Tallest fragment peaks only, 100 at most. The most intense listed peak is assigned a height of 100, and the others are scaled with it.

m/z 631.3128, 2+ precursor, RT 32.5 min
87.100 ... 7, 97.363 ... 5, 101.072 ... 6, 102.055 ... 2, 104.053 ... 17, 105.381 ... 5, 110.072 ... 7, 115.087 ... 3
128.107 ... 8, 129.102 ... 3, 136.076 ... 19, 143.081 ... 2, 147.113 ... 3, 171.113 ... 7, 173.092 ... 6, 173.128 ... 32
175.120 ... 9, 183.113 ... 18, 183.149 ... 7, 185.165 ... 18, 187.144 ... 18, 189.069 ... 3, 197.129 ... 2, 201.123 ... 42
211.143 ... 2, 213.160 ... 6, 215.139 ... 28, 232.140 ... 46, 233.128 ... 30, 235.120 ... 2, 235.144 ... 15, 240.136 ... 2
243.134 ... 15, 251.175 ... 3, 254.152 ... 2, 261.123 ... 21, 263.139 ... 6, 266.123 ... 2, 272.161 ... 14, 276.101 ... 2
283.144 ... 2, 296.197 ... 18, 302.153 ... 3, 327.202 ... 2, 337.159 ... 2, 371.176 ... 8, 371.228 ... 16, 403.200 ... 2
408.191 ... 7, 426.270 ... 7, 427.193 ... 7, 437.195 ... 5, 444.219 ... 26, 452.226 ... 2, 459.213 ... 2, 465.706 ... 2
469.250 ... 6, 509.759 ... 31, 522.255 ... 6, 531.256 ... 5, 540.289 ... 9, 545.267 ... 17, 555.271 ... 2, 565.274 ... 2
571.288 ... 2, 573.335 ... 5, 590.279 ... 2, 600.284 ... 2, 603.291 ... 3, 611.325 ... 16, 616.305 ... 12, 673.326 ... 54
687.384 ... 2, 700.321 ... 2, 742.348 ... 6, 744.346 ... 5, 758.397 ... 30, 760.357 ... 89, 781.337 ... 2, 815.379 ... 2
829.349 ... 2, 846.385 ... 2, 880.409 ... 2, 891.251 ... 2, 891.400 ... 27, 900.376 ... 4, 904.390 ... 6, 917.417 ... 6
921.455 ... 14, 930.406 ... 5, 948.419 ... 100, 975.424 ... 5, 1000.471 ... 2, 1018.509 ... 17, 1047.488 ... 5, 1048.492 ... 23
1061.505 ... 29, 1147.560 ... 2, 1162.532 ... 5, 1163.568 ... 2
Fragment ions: y1 +R at 175.120, y2 +G at 232.140, y4 +PD at 444.219, y5 +T at 545.267, y6 +A at 616.305, y7 +G at 673.326, y8 +S at 760.357, y9 +M at 891.400, y10 +G at 948.419, y11 +I at 1061.505, y11 2+ at 531.256, b2 +VT at 201.123, b4 +IG at 371.228, y4-NH3 at 427.193, y8-H2O at 742.348, y9-H2O 2+ at 437.195, y10-H2O at 930.406, y10-H2O 2+ at 465.706, y11-H2O 2+ at 522.255, b2-H2O at 183.113, b3-H2O at 296.197, b6-H2O at 571.288, a2 at 173.128, internal-IG at 171.113, internal-AT at 173.092, internal-TI-CO at 187.144, internal-GM at 189.069, internal-TI-H2O at 197.129, internal-TI at 215.139, internal-TIG-H2O at 254.152, internal-TIG at 272.161, internal-GMS at 276.101, internal-IGM at 302.153, internal-TIGM at 403.200, immonium M at 104.053
Shortlist:
#1 VTIGMSGATPDGR, near certain, 99%
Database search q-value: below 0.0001; Organism: Paracoccus denitrificans; Neutral mass: 1260.611 Da; Order taken from the database: V1-T2, P10-D11

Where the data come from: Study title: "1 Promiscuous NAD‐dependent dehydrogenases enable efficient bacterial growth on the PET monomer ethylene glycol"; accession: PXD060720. The sample analysed here came from Paracoccus denitrificans SD1. Recorded for this sample: material: cells. The peptides come from proteins digested with trypsin. Acquisition details: instrument Orbitrap Exploris 480, fragmentation HCD.